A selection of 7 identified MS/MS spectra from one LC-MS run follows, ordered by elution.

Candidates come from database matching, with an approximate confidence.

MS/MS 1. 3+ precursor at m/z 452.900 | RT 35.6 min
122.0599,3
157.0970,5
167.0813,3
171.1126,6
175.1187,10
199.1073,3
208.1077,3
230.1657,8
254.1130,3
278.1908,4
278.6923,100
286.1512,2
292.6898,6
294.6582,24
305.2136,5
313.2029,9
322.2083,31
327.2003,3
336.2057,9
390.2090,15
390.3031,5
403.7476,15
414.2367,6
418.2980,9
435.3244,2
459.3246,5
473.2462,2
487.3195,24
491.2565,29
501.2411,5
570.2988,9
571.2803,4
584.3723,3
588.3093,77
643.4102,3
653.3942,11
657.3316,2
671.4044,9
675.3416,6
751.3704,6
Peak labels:
  175.1187 y1 +R
  390.2090 y3 +SQ
  491.2565 y4 +T
  588.3093 y5 +P
  294.6582 y5++
  675.3416 y6 +S
  418.2980 b1 +[TMTpro]-L
  286.1512 y2-NH3
  473.2462 y4-H2O
  570.2988 y5-H2O
  571.2803 y5-NH3
  657.3316 y6-H2O
  487.3195 b2-H3PO4
  584.3723 b3-H3PO4
  671.4044 b4-H3PO4
  751.3704 b4-H2O
  390.3031 a1
  171.1126 int PT-CO
  199.1073 int PT
  305.2136 tag ion
Peptide candidates:
* [TMTpro]-LS[Phospho]PSPTSQR [almost certain]
Elemental formula: C48[13C]7H95N14[15N]2O21P; Calculated mass: 1355.6771 Da; Protein: Prelamin-A/C (LMNA, P02545); Protein positions: 389-397

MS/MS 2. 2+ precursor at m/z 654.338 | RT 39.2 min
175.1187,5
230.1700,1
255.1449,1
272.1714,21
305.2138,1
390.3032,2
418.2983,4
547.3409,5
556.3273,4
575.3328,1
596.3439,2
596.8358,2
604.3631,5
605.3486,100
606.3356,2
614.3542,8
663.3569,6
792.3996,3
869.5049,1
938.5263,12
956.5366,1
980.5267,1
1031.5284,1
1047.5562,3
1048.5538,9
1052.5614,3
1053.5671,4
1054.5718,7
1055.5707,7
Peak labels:
  175.1187 y1 +R
  272.1714 y2 +P
  418.2983 b1 +[TMTpro]-L
  547.3409 b2 +E
  604.3631 b3 +G
  869.5049 b6 +PPA
  255.1449 y2-NH3
  606.3356 y6-H3PO4
  663.3569 y7-H3PO4
  792.3996 y8-H3PO4
  938.5263 b7-H3PO4
  390.3032 a1
  605.3486 precursor-H3PO4++
  305.2138 tag ion
Peptide candidates:
* [TMTpro]-LEGPPAS[Phospho]PR [almost certain]
Elemental formula: C48[13C]7H92N13[15N]2O19P; Calculated mass: 1306.6607 Da; Protein: GRB2-associated and regulator of MAPK protein 2 (GAREM2, Q75VX8); Protein positions: 778-786

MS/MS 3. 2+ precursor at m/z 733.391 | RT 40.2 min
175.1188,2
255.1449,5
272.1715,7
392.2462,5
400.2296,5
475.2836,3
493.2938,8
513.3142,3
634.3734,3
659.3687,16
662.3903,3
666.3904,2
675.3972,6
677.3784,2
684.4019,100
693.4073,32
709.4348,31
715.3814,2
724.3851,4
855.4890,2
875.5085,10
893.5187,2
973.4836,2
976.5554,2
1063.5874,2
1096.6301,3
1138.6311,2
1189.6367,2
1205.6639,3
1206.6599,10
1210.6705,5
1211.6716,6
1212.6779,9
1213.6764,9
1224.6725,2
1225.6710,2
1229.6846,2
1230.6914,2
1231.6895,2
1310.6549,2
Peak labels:
  175.1188 y1 +R
  272.1715 y2 +P
  400.2296 y3 +Q
  513.3142 y4 +L
  709.4348 y6 +PV
  973.4836 y8 +PS[Phospho]
  392.2462 b1 +[TMTpro]-S
  493.2938 b2 +T
  255.1449 y2-NH3
  875.5085 y8-H3PO4
  976.5554 y9-H3PO4
  475.2836 b2-H2O
  659.3687 b4-H3PO4
  855.4890 b6-H3PO4
  1096.6301 b8-H3PO4
  684.4019 precursor-H3PO4++
  724.3851 precursor-H2O++
Peptide candidates:
* [TMTpro]-STPS[Phospho]PVLQPR [almost certain]
Elemental formula: C55[13C]7H106N15[15N]2O21P; Calculated mass: 1464.7662 Da; Protein: Histone-lysine N-methyltransferase, H3 lysine-79 specific (DOT1L, Q8TEK3); Protein positions: 899-908

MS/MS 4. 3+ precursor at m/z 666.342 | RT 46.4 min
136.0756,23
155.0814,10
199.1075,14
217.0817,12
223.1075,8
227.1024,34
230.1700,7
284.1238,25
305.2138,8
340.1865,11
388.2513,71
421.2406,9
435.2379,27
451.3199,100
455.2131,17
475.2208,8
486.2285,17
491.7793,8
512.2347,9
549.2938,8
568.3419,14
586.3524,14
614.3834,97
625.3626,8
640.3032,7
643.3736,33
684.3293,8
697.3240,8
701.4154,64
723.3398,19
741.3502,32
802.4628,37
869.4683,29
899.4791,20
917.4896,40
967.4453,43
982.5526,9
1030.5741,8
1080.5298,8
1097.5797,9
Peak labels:
  451.3199 y1 +K[TMTpro]
  614.3834 y2 +Y
  701.4154 y3 +S
  802.4628 y4 +T
  917.4896 y5 +D
  1030.5741 y6 +L
  486.2285 b1 +[TMTpro]-T[Phospho]
  684.3293 b3 +PT
  741.3502 b4 +G
  967.4453 b6 +PE
  1080.5298 b7 +L
  899.4791 y5-H2O
  586.3524 b3-H3PO4
  643.3736 b4-H3PO4
  723.3398 b4-H2O
  869.4683 b6-H3PO4
  982.5526 b7-H3PO4
  1097.5797 b8-H3PO4
  155.0814 int GP
  199.1075 int PT
  217.0817 int DT
  227.1024 int PE
  284.1238 int GPE
  340.1865 int PEL
  455.2131 int PELD
  136.0756 Y immonium
  305.2138 tag ion
Peptide candidates:
* [TMTpro]-T[Phospho]PTGPELDTSYK[TMTpro] [almost certain]
Elemental formula: C73[13C]14H140N15[15N]4O31P; Calculated mass: 1996.0051 Da; Protein: Nesprin-1 (SYNE1, Q8NF91); Protein positions: 8360-8371

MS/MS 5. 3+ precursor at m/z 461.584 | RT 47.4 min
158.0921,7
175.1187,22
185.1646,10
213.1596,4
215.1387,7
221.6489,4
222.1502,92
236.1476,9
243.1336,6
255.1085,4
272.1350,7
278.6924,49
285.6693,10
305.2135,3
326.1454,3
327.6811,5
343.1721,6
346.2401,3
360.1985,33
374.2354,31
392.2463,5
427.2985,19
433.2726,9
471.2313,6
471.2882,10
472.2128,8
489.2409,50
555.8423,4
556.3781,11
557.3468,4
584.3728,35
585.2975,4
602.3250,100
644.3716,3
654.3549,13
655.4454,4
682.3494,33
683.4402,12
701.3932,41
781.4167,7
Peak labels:
  175.1187 y1 +R
  360.1985 y3 +AN
  489.2409 y4 +E
  602.3250 y5 +L
  701.3932 y6 +V
  472.2128 b1 +[TMTpro]-S[Phospho]
  682.3494 b3 +PL
  781.4167 b4 +V
  158.0921 y1-NH3
  272.1350 y2-NH3
  343.1721 y3-NH3
  471.2313 y4-H2O
  585.2975 y5-NH3
  471.2882 b2-H3PO4
  584.3728 b3-H3PO4
  683.4402 b4-H3PO4
  654.3549 a3
  185.1646 int LV-CO
  213.1596 int LV
  215.1387 int LE-CO
  243.1336 int LE
  305.2135 tag ion
Peptide candidates:
* [TMTpro]-S[Phospho]PLVLEANR [almost certain]
Elemental formula: C51[13C]7H101N14[15N]2O20P; Calculated mass: 1381.7291 Da; Protein: Ubiquitin carboxyl-terminal hydrolase BAP1 (BAP1, Q92560); Protein positions: 292-300

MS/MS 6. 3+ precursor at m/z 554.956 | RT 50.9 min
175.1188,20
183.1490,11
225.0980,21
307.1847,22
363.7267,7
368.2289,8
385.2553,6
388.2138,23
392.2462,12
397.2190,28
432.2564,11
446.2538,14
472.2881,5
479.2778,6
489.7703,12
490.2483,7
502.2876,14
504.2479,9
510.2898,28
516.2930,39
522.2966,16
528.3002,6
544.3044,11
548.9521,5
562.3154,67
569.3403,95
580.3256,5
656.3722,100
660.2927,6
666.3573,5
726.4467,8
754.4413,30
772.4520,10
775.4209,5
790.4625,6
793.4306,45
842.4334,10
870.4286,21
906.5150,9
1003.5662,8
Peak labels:
  175.1188 y1 +R
  385.2553 y3 +PI
  472.2881 y4 +S
  569.3403 y5 +P
  656.3722 y6 +S
  793.4306 y7 +H
  397.2190 y7++
  906.5150 y8 +L
  1003.5662 y9 +P
  502.2876 y9++
  392.2462 b1 +[TMTpro]-S
  479.2778 b2 +S
  660.2927 b3 +T[Phospho]
  870.4286 b5 +PL
  504.2479 b6++ +H
  368.2289 y3-NH3
  775.4209 y7-H2O
  388.2138 y7-H2O++
  562.3154 b3-H3PO4
  772.4520 b5-H3PO4
  842.4334 a5
  522.2966 precursor-H3PO4+++
  548.9521 precursor-H2O+++
  225.0980 int HS
Peptide candidates:
* [TMTpro]-SST[Phospho]PLHSPSPIR [highly likely]
Elemental formula: C63[13C]7H117N18[15N]2O24P; Calculated mass: 1661.8463 Da; Protein: BAG family molecular chaperone regulator 3 (BAG3, O95817); Protein positions: 283-294

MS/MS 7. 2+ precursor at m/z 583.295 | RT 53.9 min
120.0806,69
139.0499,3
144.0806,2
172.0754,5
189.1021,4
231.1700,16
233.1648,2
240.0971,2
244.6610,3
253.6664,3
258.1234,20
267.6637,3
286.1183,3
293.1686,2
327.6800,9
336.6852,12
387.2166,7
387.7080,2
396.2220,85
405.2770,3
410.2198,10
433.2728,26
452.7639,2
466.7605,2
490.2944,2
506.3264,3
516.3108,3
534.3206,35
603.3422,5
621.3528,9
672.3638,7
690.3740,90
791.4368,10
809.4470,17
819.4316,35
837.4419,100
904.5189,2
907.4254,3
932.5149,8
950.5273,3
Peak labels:
  231.1700 y2 +LV
  433.2728 b1 +[TMTpro]-Q
  534.3206 b2 +T
  621.3528 b3 +S
  516.3108 b2-H2O
  603.3422 b3-H2O
  690.3740 b4-H3PO4
  837.4419 b5-H3PO4
  950.5273 b6-H3PO4
  405.2770 a1
  506.3264 a2
  120.0806 F immonium
Peptide candidates:
* [TMTpro]-QTSS[Phospho]FLV [almost certain]
Elemental formula: C43[13C]7H82N9[15N]2O18P; Calculated mass: 1164.5752 Da; Protein: Junctional adhesion molecule A (F11R, Q9Y624); Protein positions: 293-299

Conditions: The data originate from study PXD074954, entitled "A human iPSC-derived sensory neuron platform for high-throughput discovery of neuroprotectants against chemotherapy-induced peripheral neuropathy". Sample source (organism): Homo sapiens. The study builds a human iPSC-derived sensory neuron model of paclitaxel-induced axon degeneration and screens kinase inhibitors for neuroprotection, identifying STE20 kinases (MAP4K4, MINK1, TNIK) as targets. This dataset holds the 24 high-pH reversed-phase fractions of one TMTpro 18plex phosphoproteome multiplex, in which the compared conditions are mixed within each run. Sample details: run type: fraction series; extract: Fe-NTA phosphopeptide enrichment; fraction: 2. Proteins were subjected to digestion with trypsin. Instrument = Orbitrap Ascend; fragmentation = HCD.